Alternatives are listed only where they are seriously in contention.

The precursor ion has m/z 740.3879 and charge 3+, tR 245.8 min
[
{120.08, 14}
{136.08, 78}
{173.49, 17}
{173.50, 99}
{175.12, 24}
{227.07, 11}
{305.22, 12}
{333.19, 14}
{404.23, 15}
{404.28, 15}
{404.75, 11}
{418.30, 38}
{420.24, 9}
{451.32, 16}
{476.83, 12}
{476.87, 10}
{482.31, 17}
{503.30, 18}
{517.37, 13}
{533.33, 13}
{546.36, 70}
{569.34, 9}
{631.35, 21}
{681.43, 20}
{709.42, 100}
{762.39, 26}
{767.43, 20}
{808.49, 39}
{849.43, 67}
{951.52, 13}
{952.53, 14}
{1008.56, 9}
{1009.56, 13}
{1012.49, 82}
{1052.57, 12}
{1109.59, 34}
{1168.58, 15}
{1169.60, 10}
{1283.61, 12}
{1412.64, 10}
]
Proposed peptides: {"[TMTpro]-DLFSLDSEGPSPTSPPLR": "highly likely"}
Modifications: a TMTpro tag on the N-terminus | Molecular formula: C92[13C]7H156N22[15N]2O33 | Mass error: -1.1 ppm | Explained intensity: 15% | Bond coverage: 8 of 17 | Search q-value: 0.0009 | Source protein: PAXIP1-associated glutamate-rich protein 1A (Pagr1a, Q99L02) | Location: 223-240
Peaks accounted for:
| m/z | ion |
|---|---|
| 120.08 | imm(F) |
| 175.12 | y1 |
| 305.22 | cleaved tag |
| 420.24 | b1 |
| 482.31 | y4 |
| 533.33 | b2 |
| 569.34 | y5 |
| 767.43 | b4 |
| 951.52 | y9 |
| 952.53 | y9 M+1 |
| 1008.56 | y10 |
Probable co-eluting peptide: [TMTpro]-LQYVEDGVYSMQVASAR (3+, m/z 740.72): y3 333.19, y4 404.23, y5 503.30, b2 546.36, y6 631.35, b3 709.42, y7 762.39, b4 808.49, y8 849.43, y9 1012.49, b6 1052.57, b7 1109.59, y11 1168.58, y12 1283.61

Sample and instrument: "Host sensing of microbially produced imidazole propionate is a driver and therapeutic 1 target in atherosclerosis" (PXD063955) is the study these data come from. The origin of the sample is Mus musculus. Digestion of the proteins employed trypsin. Mass spectrometer Orbitrap Fusion, fragmentation HCD.